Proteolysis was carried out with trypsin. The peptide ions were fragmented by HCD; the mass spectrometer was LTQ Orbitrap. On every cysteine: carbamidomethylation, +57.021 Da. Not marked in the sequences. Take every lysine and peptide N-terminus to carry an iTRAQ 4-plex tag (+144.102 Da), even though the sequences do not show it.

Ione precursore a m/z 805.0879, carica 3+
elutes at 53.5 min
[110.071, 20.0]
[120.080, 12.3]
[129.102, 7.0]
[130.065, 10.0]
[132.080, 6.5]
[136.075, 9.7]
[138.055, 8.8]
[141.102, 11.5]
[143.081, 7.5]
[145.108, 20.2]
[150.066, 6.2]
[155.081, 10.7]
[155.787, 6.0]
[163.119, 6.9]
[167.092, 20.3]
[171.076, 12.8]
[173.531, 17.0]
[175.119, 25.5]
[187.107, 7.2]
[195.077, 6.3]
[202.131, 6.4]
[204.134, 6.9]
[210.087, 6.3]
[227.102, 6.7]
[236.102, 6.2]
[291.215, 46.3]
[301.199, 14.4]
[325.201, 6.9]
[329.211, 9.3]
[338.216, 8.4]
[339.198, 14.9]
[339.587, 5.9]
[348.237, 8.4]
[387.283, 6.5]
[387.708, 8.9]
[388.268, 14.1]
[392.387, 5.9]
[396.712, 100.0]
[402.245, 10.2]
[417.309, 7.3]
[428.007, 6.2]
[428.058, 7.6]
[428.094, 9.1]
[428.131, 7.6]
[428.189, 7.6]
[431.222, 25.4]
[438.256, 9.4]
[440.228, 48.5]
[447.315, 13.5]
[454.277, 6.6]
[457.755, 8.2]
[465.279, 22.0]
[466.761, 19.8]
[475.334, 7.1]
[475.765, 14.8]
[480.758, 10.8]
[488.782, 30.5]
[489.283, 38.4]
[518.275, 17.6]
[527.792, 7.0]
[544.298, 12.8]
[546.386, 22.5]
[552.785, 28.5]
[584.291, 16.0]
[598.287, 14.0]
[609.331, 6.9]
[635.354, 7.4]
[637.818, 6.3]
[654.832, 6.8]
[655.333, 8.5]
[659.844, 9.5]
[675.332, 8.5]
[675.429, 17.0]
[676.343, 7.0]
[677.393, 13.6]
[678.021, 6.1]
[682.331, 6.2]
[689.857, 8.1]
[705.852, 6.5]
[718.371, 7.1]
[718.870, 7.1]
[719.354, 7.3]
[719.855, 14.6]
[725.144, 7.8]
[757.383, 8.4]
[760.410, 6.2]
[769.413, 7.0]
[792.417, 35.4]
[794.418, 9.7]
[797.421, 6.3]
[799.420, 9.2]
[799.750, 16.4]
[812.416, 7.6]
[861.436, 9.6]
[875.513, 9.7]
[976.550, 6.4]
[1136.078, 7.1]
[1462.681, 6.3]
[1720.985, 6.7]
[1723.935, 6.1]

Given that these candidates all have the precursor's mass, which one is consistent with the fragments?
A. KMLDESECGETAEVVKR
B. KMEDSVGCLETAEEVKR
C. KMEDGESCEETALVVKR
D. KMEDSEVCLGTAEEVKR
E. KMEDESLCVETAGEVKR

B

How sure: 99%
Peak identities: {"intact tag": 145.108, "y1": 175.119, "int SV": 187.107, "y4-H2O²⁺": 329.211, "y4²⁺": 338.216, "b3²⁺": 339.198, "b4-H2O²⁺": 387.708, "b4²⁺": 396.712, "b1": 417.309, "b5-H2O²⁺": 431.222, "y6²⁺": 438.256, "b5²⁺": 440.228, "y2": 447.315, "b6-H2O²⁺": 480.758, "y7²⁺": 488.782, "b7²⁺": 518.275, "y8-H2O²⁺": 544.298, "y3": 546.386, "b8²⁺": 598.287, "b9²⁺": 654.832, "b9²⁺ iso1": 655.333, "y4": 675.429, "b3": 677.393, "y10²⁺": 689.857, "y11²⁺": 718.371, "y11²⁺ iso1": 718.870, "b10²⁺": 719.354, "b4": 792.417, "p-NH3³⁺": 799.420, "p-NH3³⁺ iso1": 799.750, "b5-H2O": 861.436, "y6": 875.513, "y7": 976.550}